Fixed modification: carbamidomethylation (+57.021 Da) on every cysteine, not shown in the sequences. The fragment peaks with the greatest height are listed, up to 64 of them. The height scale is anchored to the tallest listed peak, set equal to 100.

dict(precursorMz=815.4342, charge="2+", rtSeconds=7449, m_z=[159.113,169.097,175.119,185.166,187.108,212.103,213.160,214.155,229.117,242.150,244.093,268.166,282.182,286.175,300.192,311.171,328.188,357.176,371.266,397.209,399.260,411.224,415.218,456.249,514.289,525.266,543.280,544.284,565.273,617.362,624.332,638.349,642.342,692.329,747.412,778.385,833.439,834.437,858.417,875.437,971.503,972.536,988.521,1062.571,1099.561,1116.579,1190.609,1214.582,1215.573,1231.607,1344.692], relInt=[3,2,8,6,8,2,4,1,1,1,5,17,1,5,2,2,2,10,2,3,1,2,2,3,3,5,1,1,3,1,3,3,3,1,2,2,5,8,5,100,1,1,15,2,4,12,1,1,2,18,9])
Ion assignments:
159.11	a2+
169.10	b2-H2O+
175.12	y1+
185.17	internal-VL-CO
187.11	b2+
212.10	internal-PN
213.16	internal-VL
214.16	internal-QI-CO
229.12	internal-LD
242.15	internal-QI
244.09	internal-DQ
268.17	b3-H2O+
282.18	internal-SVL-H2O
286.18	b3+
300.19	internal-SVL
311.17	internal-PNV
328.19	internal-VLD
357.18	internal-LDQ
371.27	a4+
399.26	b4+
415.22	internal-SVLD
514.29	b5+
565.27	y4+
624.33	b6-H2O+
642.34	b6+
778.39	y6+
858.42	y7-NH3+
875.44	y7+
971.50	y8-NH3+
988.52	y8+
1099.56	y9-NH3+
1116.58	y9+
1214.58	y10-NH3+
1231.61	y10+
1344.69	y11+
Top candidate: VSVLDQIPNVNFER
Estimated confidence: firm
Modified residues: none
Error: +1.0 ppm
Share of listed intensity explained: 86%
Bonds covered: 9 of 13
Protein: Pilus assembly protein PilM (B9G79_10940, A0A1Z3N9A0)
Location: 322-335
Organism: Bdellovibrio bacteriovorus
Neutral mass: 1628.854 Da
Stretches of unproven order: V1-S2, N9-V10, N11-E13

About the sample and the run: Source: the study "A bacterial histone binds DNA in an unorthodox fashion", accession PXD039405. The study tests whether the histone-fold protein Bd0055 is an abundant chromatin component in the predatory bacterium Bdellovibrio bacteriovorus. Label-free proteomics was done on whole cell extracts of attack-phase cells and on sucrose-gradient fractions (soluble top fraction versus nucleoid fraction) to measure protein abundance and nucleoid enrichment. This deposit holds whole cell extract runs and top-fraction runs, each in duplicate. Conditions of this sample: organism: Bdellovibrio bacteriovorus; material: cells; extract: whole cell extract; method: Q Exactive, HCD, 120 min gradient. Proteolysis was carried out with trypsin. Peptide fragmentation: HCD.